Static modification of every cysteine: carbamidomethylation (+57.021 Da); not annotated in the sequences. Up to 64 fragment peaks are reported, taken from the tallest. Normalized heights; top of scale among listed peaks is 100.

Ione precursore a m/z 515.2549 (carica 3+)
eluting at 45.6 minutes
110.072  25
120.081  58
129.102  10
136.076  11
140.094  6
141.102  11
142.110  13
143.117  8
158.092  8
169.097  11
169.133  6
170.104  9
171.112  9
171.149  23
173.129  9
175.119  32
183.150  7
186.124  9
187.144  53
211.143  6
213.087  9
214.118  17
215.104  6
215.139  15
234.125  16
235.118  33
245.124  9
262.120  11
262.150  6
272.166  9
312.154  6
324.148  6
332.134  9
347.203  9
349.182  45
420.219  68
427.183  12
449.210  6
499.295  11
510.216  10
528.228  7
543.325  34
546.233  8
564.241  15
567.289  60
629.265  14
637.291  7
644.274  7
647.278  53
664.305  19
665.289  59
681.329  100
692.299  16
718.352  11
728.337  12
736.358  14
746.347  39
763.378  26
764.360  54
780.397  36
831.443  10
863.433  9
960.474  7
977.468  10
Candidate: HPDVDTVVNFASSR
Chance of being right: 0.99
Competing matches: none
PTMs: none; Molecular formula: C66H102N20O23; Calculated mass: 1542.7427 Da; Precursor error: +0.1 ppm; Explained intensity: 71%; Bonds covered: 11 of 13; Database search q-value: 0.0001; Protein's organism: Aspergillus brasiliensis
Ions assigned:
110.072  25 immonium H
120.081  58 immonium F
129.102  10 ?
136.076  11 ?
140.094  6 ?
141.102  11 ?
142.110  13 ?
143.117  8 ?
158.092  8 y1-NH3
169.097  11 ?
169.133  6 ?
170.104  9 ?
171.112  9 ?
171.149  23 ?
173.129  9 ?
175.119  32 y1
183.150  7 ?
186.124  9 int. VN-CO
187.144  53 ?
211.143  6 ?
213.087  9 int. PD
214.118  17 int. VN
215.104  6 int. DV
215.139  15 ?
234.125  16 int. NF-CO
235.118  33 b2
245.124  9 y2-NH3
262.120  11 int. NF
262.150  6 y2
272.166  9 ?
312.154  6 int. PDV
324.148  6 ?
332.134  9 b3-H2O
347.203  9 ?
349.182  45 y3
420.219  68 y4
427.183  12 int. PDVD
449.210  6 b4
499.295  11 ?
510.216  10 ?
528.228  7 int. PDVDT
543.325  34 ?
546.233  8 b5-H2O
564.241  15 b5
567.289  60 y5
629.265  14 ?
637.291  7 a6
644.274  7 ?
647.278  53 b6-H2O
664.305  19 y6-NH3
665.289  59 b6
681.329  100 y6
692.299  16 ?
718.352  11 ?
728.337  12 ?
736.358  14 a7
746.347  39 b7-H2O
763.378  26 y7-NH3
764.360  54 b7
780.397  36 y7
831.443  10 ?
863.433  9 b8
960.474  7 ?
977.468  10 b9

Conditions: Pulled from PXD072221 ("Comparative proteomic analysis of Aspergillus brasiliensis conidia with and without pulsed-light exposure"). Sample: Aspergillus brasiliensis CBS 101740. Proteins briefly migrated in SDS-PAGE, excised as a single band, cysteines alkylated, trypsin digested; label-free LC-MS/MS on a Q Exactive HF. Experimental condition: strain: CBS 101740; material: conidia; treatment: pulsed light; dose: 1.24 J/cm2. The digesting enzyme was trypsin. Data acquired on Q Exactive HF.